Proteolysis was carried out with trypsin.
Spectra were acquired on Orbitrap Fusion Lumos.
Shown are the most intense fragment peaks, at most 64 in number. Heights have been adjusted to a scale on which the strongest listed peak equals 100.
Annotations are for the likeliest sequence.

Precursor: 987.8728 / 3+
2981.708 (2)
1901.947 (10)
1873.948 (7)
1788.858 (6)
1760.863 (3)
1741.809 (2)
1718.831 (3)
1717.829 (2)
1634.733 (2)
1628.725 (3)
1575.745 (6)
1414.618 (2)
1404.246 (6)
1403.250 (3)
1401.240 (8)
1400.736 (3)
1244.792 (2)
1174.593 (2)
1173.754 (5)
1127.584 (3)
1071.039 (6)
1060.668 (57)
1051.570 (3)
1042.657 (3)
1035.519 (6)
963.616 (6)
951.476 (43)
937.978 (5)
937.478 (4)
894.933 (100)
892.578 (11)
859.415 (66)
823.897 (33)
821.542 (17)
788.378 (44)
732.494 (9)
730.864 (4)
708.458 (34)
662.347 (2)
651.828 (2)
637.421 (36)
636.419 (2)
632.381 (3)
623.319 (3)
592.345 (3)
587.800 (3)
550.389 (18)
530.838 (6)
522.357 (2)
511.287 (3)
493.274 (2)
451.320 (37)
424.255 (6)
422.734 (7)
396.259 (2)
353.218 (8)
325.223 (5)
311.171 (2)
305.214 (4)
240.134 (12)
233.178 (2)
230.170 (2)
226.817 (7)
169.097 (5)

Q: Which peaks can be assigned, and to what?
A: y1 +K[TMTpro] at 451.320, y2 +V at 550.389, y3 +S at 637.421, y4 +A at 708.458, y5 +L at 821.542, y6 +A at 892.578, y7 +A at 963.616, y8 +P at 1060.668, y8++ at 530.838, y9 +L at 1173.754, y10 +A at 1244.792, b4 at 632.381, b6++ +PD at 422.734, b9 +MAQ at 1174.593, b9++ at 587.800, b10++ +A at 623.319, b11++ +G at 651.828, b13++ +GT at 730.864, b14 +D at 1575.745, b14++ at 788.378, b15++ +A at 823.897, b16 +A at 1717.829, b16++ at 859.415, b17 +A at 1788.858, b17++ at 894.933, b18 +L at 1901.947, b18++ at 951.476, b20++ +PA at 1035.519, b21++ +A at 1071.039, b22++ +L at 1127.584, y8-H2O at 1042.657, a17 at 1760.863, a18 at 1873.948, internal PA at 169.097, internal PAA at 240.134, internal AALP at 353.218, internal PAALA at 424.255, internal PAALAS at 511.287, cleaved tag at 305.214, b16 isotope at 1718.831

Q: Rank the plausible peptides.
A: [TMTpro]-GGGRPDMAQAGGTDAAALPAALASVK[TMTpro] (99%)

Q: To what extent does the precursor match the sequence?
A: By calculation the m/z is 987.8739, which means an error of -1.1 ppm.

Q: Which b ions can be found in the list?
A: b4, b6, b9, b10, b11, b13, b14, b15, b16, b17, b18, b20, b21 and b22.

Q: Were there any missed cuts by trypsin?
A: Missed cleavages: none.